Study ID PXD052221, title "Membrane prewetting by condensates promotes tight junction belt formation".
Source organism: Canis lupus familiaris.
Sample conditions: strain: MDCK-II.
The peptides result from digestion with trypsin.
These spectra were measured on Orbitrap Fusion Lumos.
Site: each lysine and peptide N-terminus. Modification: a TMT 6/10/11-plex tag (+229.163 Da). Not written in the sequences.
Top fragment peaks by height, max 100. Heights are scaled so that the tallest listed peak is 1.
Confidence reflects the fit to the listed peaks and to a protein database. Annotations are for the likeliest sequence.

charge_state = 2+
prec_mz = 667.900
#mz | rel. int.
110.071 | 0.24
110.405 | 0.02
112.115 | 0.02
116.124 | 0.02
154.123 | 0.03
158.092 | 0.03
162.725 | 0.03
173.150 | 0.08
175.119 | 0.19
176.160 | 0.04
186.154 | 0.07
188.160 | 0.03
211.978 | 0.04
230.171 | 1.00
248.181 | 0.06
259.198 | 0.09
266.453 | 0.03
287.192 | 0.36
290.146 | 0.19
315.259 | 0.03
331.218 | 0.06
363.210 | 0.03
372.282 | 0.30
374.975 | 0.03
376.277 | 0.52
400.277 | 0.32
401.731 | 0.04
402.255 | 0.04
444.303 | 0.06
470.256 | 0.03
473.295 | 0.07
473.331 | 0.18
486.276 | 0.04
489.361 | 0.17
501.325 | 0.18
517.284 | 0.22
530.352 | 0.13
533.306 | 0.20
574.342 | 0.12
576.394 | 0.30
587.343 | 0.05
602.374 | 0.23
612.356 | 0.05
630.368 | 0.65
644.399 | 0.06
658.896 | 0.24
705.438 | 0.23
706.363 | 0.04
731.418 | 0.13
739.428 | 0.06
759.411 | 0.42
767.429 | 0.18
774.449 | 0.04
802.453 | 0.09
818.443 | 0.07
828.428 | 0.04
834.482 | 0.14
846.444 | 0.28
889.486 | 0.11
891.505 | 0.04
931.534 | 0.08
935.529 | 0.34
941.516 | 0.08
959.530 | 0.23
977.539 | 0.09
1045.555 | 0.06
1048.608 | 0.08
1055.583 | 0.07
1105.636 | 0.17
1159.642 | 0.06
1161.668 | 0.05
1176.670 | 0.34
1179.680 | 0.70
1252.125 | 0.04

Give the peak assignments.
y1 +K 376.277, y2 +L 489.361, y3 +S 576.394, y4 +E 705.438, y5 +E 834.482, y6 +T 935.529, y7 +I 1048.608, b1 +G 287.192, b2 +I 400.277, b3 +T 501.325, b4 +E 630.368, b5 +E 759.411, b6 +S 846.444, b7 +L 959.530, b4-H2O 612.356, b6-H2O 828.428, b7-H2O 941.516, a1 259.198, a2 372.282, a3 473.331, a4 602.374, a5 731.418, a7 931.534, precursor-H2O 2+ 658.896, cleaved tag 230.171

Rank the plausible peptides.
#1 GITEESLK: very high, 99%

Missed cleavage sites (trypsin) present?
None present.

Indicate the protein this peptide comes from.
Apoptotic chromatin condensation inducer in the nucleus (A0A8C0NLM5), residues 539 to 546 (shared; other genes: 2).

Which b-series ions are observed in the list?
b1, b2, b3, b4, b5, b6 and b7.

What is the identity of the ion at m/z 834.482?
Assignment for m/z 834.482: y5, i.e. the last 5 residues (EESLK), charge 1+.